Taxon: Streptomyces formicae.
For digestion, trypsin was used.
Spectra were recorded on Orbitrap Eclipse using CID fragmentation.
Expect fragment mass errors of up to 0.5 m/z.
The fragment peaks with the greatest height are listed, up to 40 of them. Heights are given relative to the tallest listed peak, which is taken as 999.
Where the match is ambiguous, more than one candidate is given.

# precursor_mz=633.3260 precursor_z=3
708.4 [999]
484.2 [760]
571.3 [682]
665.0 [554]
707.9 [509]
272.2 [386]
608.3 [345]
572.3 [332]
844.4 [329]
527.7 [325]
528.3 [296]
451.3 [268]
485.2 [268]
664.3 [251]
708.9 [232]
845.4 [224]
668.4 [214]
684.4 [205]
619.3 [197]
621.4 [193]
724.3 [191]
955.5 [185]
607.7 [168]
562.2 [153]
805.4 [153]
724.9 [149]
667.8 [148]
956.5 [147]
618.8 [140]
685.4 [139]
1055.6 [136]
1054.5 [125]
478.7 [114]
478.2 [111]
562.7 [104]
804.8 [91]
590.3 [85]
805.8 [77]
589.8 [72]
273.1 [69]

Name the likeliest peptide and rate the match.
- (+304.21)-YLSTADVC(+57.02)LSPDPR (99%)

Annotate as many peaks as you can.
272.2	y2
484.2	y4
571.3	y5
684.4	y6
844.4	y7
668.4	b3
955.5	b6
478.2	b6^2
1054.5	b7
527.7	b7^2
608.3	b8^2
664.3	b9^2
707.9	b10^2
485.2	y4 M+1
572.3	y5 M+1
845.4	y7 M+1

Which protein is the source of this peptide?
D-inositol 3-phosphate glycosyltransferase (KY5_0165c, A0A291Q0Y9), residues 293 to 306.

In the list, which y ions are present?
y2, y4, y5, y6 and y7.